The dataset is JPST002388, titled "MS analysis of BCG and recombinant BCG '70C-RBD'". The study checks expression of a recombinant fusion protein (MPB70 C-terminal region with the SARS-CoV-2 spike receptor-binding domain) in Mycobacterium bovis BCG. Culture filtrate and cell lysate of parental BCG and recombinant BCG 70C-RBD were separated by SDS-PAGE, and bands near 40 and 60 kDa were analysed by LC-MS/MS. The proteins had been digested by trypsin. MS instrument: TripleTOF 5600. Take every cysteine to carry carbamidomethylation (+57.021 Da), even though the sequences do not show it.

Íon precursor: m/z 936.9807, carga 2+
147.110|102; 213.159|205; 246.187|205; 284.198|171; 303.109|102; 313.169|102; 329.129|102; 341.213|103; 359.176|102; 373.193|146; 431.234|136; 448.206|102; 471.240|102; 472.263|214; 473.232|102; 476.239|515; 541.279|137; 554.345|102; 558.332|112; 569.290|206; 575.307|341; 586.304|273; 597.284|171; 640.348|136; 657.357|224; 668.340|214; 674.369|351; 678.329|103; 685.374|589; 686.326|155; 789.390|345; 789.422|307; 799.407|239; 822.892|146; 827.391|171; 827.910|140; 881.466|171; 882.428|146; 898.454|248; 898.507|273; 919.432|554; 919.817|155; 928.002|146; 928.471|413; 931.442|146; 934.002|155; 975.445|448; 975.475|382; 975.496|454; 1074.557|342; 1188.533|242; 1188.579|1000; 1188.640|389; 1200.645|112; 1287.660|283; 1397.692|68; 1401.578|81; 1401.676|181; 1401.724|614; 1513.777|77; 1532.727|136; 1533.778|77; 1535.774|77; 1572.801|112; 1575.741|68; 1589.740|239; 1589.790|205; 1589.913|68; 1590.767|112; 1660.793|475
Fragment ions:
m/z 147.11: y1 +K
m/z 476.24: y4 +DDV
m/z 575.31: y5 +V
m/z 674.37: y6 +V
m/z 789.39: y7 +D
m/z 975.48: y8 +W
m/z 1074.56: y9 +V
m/z 1188.58: y10 +N
m/z 1287.66: y11 +V
m/z 1401.72: y12 +N
m/z 1532.73: y13 +M
m/z 1589.74: y14 +G
m/z 1660.79: y15 +A
m/z 213.16: b2 +VL
m/z 284.20: b3 +A
m/z 341.21: b4 +G
m/z 472.26: b5 +M
m/z 586.30: b6 +N
m/z 685.37: b7 +V
m/z 799.41: b8 +N
m/z 657.36: y6-NH3
m/z 668.34: b7-NH3
m/z 881.47: b9-NH3
m/z 928.47: precursor-NH3(2+)
m/z 303.11: internal GMN
Sequences that fit:
  VLAGMNVNVWDVVDDVK, 0.99
Modifications: none
Matched intensity: 51%
Bonds covered: 13 of 16
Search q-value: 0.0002
Order not shown by the fragments: V1-L2, D14-V16